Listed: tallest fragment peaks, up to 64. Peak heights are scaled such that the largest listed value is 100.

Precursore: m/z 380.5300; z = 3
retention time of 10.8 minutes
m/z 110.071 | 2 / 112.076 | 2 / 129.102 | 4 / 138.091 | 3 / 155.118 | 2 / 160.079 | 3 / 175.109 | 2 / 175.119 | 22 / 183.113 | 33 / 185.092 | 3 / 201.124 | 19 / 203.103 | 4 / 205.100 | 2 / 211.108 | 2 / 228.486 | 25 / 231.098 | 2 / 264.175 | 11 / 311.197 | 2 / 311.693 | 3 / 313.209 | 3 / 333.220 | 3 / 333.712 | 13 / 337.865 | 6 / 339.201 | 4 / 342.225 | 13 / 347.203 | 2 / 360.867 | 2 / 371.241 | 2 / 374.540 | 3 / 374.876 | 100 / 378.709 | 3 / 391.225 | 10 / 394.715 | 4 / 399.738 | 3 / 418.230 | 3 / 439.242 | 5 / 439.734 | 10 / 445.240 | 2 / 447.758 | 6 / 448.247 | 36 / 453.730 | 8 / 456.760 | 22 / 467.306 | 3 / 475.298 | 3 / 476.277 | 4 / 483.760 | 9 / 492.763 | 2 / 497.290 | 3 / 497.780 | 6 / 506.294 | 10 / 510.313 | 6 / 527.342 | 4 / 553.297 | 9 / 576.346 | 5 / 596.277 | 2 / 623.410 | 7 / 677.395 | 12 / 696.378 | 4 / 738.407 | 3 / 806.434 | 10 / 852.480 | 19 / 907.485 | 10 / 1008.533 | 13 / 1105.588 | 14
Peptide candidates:
#1 MTTETTKTAR (99%)
Elemental formula: C45H82N14O18S
Theoretical neutral mass: 1138.5652 Da
Precursor error: +2.6 ppm
Intensity explained: 16%
Bonds covered: 8 of 9
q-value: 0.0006
Protein: Desmoglein-2 (DSG2, Q14126)
Location: 740-749
Measured neutral mass: 1138.568 Da
Order not shown by the fragments: T8-A9
Assignments: y1 (175.119), y9 (1008.533), y6 (677.395), y8 (907.485), y7 (806.434), y5 (576.346), y7-H2O(2+) (394.715), y6(2+) (339.201), y4 (475.298), y8-H2O(2+) (445.240), y3 (347.203), a2 (205.100)

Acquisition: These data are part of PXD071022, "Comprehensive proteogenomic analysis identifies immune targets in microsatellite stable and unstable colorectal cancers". Source organism: Homo sapiens. Sample details: material: primary tumor tissue (colon); clinical group: colorectal adenocarcinoma; extract: HLA class I peptides (W6/32 immunoprecipitation). Protease treatment was omitted before the peptides were measured. The data come from Orbitrap Ascend.